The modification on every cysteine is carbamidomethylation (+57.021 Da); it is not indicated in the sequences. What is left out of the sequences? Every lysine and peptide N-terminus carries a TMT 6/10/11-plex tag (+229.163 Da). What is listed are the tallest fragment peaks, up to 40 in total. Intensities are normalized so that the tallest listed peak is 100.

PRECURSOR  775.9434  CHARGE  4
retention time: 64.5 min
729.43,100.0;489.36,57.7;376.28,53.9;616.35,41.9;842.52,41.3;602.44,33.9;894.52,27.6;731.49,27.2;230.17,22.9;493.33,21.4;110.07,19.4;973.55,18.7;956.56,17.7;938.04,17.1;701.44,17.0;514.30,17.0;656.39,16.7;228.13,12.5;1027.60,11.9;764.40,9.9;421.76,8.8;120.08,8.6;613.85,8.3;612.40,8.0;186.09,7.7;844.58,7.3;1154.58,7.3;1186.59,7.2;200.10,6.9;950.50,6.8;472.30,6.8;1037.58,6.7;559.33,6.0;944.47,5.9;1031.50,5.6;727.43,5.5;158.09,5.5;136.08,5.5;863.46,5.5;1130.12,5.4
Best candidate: EISGIINAQASPKEECALEIIK
Conf.: 99%
Other possibilities: none
Modified residues: only the fixed ones; Chemical formula: C128[13C]12H237N30[15N]3O42S; Precursor error: -0.4 ppm; Matched intensity: 78%; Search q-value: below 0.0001; Protein's organism: Mus musculus; Order taken from the database: E1-I2, P12-A17
Ion assignments:
158.09: internal NA-CO
186.09: internal NA
200.10: internal AQ
228.13: internal IN
230.17: tag ion
376.28: y1
472.30: b2
489.36: y2
559.33: b3
602.44: y3
616.35: b4
701.44: a5
729.43: b5
731.49: y4
842.52: b6
844.58: y5
894.52: y11^2+
938.04: y12^2+
944.47: internal PKEECA
956.56: b7
973.55: y13^2+
1027.60: b8
1037.58: y14^2+
1130.12: y16^2+
Likely co-fragmented peptide: FMAGQVSFGPWYDHVK/3 at m/z 776.41, with y3 612.40, y4 727.43, b5 764.40, b6 863.46, b7 950.50, b9 1154.58

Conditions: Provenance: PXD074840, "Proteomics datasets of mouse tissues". The sample originates from Mus musculus. Sample details: strain: C57BL/6N; sex: male and female mixed in TMT set. The sample was digested using trypsin. Tandem mass spectra were obtained on Orbitrap Exploris 240 by means of HCD fragmentation.